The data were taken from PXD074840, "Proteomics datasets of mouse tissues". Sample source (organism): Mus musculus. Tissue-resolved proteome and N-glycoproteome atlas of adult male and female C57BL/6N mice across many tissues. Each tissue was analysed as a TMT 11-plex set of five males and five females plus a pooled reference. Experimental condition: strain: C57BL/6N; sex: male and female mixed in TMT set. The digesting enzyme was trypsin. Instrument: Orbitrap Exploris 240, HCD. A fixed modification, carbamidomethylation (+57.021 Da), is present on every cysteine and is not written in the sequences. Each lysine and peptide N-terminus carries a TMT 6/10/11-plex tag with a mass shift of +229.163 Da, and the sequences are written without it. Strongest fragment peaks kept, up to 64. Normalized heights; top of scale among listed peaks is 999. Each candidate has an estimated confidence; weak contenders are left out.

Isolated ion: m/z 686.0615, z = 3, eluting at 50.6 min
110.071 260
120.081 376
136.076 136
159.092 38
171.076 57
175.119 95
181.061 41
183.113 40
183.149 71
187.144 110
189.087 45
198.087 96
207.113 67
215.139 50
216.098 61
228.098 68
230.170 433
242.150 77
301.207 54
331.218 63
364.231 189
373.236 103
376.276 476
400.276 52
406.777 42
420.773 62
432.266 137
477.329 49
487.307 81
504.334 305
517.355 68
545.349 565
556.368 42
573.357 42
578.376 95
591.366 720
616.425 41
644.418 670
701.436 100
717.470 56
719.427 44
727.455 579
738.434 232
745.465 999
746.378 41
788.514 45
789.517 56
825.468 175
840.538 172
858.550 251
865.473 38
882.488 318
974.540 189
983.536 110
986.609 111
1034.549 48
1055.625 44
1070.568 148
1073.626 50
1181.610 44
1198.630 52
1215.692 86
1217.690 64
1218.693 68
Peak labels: 376.276 = y1, 504.334 = y2, 591.366 = y3, 738.434 = y4, 825.468 = y5, 882.488 = y6, 983.536 = y7, 1070.568 = y8, 1198.630 = y9, 331.218 = b1, 432.266 = b2, 545.349 = b3, 644.418 = b4, 745.465 = b5, 858.550 = b6, 986.609 = b7, 487.307 = y2-NH3, 573.357 = y3-H2O, 1181.610 = y9-NH3, 727.455 = b5-H2O, 840.538 = b6-H2O, 1055.625 = b8-H2O, 517.355 = a3, 616.425 = a4, 717.470 = a5, 171.076 = int. ST-H2O, 187.144 = int. TL-CO, 189.087 = int. ST, 198.087 = int. QS-H2O, 215.139 = int. TL, 216.098 = int. QS, 242.150 = int. IQ, 120.081 = Imm-F, 230.170 = tag ion
Proposed sequence: TTLVTIQSTGSFSQK 99%
PTMs: only the fixed ones
Theoretical neutral mass: 2055.1618 Da
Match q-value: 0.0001
Source protein: Murinoglobulin-1 (Mug1, P28665)
Observed mass: 2055.163 Da
Residues the ladder does not order: none